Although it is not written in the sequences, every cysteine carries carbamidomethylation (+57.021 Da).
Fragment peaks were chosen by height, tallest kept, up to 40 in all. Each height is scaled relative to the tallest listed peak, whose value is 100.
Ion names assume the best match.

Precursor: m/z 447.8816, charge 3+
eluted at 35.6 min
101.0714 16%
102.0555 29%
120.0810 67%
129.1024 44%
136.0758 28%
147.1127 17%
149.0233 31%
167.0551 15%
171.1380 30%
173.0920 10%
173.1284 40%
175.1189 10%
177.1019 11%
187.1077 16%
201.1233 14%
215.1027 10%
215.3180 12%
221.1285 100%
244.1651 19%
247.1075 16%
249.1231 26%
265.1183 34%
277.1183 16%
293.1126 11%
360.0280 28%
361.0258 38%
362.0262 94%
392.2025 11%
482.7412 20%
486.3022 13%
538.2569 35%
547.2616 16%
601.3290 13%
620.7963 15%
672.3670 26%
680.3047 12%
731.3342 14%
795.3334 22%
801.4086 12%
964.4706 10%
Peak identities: 147.1127 -> y1; 244.1651 -> y2; 486.3022 -> y4; 601.3290 -> y5; 672.3670 -> y6; 801.4086 -> y7; 964.4706 -> y8; 482.7412 -> y8^2+; 547.2616 -> y9^2+; 620.7963 -> y10^2+; 249.1231 -> b2; 129.1024 -> y1-H2O; 392.2025 -> y7-H2O^2+; 538.2569 -> y9-H2O^2+; 221.1285 -> a2; 265.1183 -> internal-EY-CO; 277.1183 -> internal-FE; 293.1126 -> internal-EY; 102.0555 -> imm(E); 120.0810 -> imm(F); 136.0758 -> imm(Y)
Proposed peptide: TFEYEADKNPK
Confidence in the match: very strong, 99%
Mods: none
Elemental formula: C60H88N14O21
Monoisotopic mass: 1340.6248 Da
Error: -1.4 ppm
Share of listed intensity explained: 56%
Backbone bonds with an ion: 9 of 10
Organism: Mus musculus
Measured neutral mass: 1340.623 Da
Residues whose order the peaks leave open: K8-N9

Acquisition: Origin (species): Mus musculus. Sample details: strain: mHippoE-2; material: hippocampal cell line lysate; extract: RNA pulldown, streptavidin-agarose, biotin elution. Proteolysis was carried out with trypsin. Instrument for these spectra: Q Exactive HF.